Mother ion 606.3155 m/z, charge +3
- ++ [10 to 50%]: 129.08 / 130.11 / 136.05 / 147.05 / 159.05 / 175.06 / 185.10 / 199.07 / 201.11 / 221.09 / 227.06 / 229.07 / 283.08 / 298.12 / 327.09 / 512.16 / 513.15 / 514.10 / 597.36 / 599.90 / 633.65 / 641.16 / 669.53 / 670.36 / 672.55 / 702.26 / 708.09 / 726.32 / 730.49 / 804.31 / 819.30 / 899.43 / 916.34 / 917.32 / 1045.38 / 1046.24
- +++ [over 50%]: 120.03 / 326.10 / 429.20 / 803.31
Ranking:
1. EDLDSLVELTSWPGKK (0.99)
Mods: none
Monoisotopic mass: 1815.9254 Da
Precursor mass error: -0.4 ppm
Matched intensity: 35%
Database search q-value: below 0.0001
Source protein: Replication factor C subunit 1 (Gnf1, P35600)
Protein positions: 860-875
Observed mass: 1815.925 Da
Residues whose order the peaks leave open: E1-L3, S5-V7, S11-W12, P13-K15
Ions assigned: 129.08 is y1-H2O, 147.05 is y1, 159.05 is imm W, 227.06 is b2-H2O, 429.20 is y4, 597.36 is y5-H2O, 672.55 is y12^2, 702.26 is y6, 730.49 is y13^2, 803.31 is y7, 804.31 is y7 iso1, 899.43 is y8-NH3, 916.34 is y8, 1045.38 is y9

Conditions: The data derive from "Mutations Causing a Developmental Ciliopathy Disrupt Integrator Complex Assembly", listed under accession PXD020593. Organisms in this study: Drosophila melanogaster and Homo sapiens. Recorded for this sample: strain: S2. Protease: trypsin. MS instrument: Orbitrap Fusion. MS2 resolution: low (0.5 m/z tolerance).